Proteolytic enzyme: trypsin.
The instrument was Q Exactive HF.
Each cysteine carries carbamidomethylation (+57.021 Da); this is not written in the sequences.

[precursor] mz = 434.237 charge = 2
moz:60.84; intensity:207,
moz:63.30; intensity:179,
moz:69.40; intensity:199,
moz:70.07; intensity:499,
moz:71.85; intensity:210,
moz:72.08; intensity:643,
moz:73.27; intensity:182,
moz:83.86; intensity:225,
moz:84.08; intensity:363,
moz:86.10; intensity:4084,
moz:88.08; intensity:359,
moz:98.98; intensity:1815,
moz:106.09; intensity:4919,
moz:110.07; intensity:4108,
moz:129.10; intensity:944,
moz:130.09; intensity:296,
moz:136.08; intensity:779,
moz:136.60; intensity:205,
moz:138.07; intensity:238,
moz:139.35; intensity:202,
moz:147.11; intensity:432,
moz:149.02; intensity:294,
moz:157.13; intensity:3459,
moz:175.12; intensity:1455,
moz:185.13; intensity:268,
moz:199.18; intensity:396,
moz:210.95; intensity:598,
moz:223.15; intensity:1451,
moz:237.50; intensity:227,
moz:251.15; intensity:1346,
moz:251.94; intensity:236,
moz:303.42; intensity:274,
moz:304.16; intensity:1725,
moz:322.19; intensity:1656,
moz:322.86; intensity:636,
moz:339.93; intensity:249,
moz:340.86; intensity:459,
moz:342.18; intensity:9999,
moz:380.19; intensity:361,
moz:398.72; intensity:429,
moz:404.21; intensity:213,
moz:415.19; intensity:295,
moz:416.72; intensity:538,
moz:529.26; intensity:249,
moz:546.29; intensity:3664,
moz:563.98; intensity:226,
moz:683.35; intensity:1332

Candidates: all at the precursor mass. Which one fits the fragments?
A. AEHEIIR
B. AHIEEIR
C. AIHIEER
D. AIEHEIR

Chosen: C (AIHIEER).

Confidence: 99%
Labelled peaks:
- y5²⁺, 342.18
- imm H, 110.07
- imm L/I, 86.10
- y4, 546.29
- a2, 157.13
- y2, 304.16
- b3, 322.19
- y1, 175.12
- int. IH-CO, 223.15
- int. IH, 251.15
- y5, 683.35
- y6²⁺, 398.72
- int. HIE, 380.19
- y3-H2O, 415.19
- b2, 185.13
- y4-NH3, 529.26